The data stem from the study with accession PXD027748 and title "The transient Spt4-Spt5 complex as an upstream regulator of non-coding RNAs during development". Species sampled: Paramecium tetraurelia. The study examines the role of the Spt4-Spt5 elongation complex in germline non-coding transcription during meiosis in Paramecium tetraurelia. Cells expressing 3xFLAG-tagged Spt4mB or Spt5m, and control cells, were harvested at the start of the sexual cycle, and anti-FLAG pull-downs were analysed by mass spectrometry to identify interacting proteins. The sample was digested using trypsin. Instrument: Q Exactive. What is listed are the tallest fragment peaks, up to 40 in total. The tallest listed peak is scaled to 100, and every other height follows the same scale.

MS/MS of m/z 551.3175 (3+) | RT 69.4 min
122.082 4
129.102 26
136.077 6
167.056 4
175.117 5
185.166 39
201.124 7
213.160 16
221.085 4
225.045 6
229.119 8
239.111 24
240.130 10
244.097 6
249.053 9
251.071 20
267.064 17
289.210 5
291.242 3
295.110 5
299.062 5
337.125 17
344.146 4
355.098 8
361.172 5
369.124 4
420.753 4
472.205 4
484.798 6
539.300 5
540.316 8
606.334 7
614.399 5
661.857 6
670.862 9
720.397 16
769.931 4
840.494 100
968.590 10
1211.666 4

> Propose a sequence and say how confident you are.
LVVEDQKPELNVIR, 99%

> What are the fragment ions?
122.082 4 ?
129.102 26 ?
136.077 6 ?
167.056 4 ?
175.117 5 y(1)
185.166 39 a(2)
201.124 7 int(VE-CO)
213.160 16 b(2)
221.085 4 ?
225.045 6 ?
229.119 8 int(VE)
239.111 24 ?
240.130 10 ?
244.097 6 ?
249.053 9 ?
251.071 20 ?
267.064 17 ?
289.210 5 ?
291.242 3 ?
295.110 5 ?
299.062 5 ?
337.125 17 ?
344.146 4 int(VED)
355.098 8 ?
361.172 5 ?
369.124 4 ?
420.753 4 y(7)²⁺
472.205 4 int(VEDQ)
484.798 6 y(8)²⁺
539.300 5 ?
540.316 8 y(9)-NH3²⁺
606.334 7 ?
614.399 5 y(5)
661.857 6 y(11)-H2O²⁺
670.862 9 y(11)²⁺
720.397 16 y(12)²⁺
769.931 4 y(13)²⁺
840.494 100 y(7)
968.590 10 y(8)
1211.666 4 y(10)

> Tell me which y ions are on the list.
y1, y5, y7, y8, y10, y11, y12 and y13.

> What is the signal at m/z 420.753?
For m/z 420.753, the assignment is y(7)²⁺: the last 7 residues (PELNVIR), charge 2+.